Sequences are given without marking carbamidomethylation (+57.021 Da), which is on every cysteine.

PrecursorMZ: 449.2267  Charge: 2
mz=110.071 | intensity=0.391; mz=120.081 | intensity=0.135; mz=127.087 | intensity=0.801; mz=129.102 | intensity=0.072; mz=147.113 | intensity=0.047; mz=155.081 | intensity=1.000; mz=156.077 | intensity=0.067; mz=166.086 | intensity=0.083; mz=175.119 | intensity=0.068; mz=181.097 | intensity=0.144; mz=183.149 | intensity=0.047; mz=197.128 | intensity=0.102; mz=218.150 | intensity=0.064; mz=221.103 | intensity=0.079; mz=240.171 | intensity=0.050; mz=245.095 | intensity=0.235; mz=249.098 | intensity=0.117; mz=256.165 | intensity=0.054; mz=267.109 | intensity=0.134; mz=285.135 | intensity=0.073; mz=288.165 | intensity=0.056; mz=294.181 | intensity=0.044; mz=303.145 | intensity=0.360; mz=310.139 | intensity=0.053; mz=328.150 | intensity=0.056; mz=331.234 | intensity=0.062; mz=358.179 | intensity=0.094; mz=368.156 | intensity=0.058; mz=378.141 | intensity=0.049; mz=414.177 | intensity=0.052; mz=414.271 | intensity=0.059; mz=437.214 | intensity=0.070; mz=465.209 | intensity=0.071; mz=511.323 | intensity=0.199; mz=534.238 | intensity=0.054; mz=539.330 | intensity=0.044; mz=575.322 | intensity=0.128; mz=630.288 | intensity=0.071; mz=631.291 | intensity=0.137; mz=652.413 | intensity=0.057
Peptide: GPIPTEHF, probable, 95%
Modifications: none
Monoisotopic mass: 896.4392 Da
Precursor error: -0.4 ppm
Share of listed intensity explained: 63%
Bond coverage: 4 of 7
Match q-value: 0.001
Termini: one end was not made by the enzyme
Peak annotations:
166.09,y1 +F
303.15,y2 +H
630.29,y5 +PTE
155.08,b2 +GP
285.14,y2-H2O
414.18,y3-H2O
127.09,a2
240.17,a3
249.10,int(EH-H2O)
267.11,int(EH)
310.14,int(PTE-H2O)
328.15,int(PTE)
368.16,int(TEH)
465.21,int(PTEH)
110.07,imm(H)
120.08,imm(F)

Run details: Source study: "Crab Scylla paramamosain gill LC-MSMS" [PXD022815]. In terms of species, the sample is from Scylla paramamosain. The protease used was trypsin. Acquisition: HCD on Orbitrap Fusion Lumos.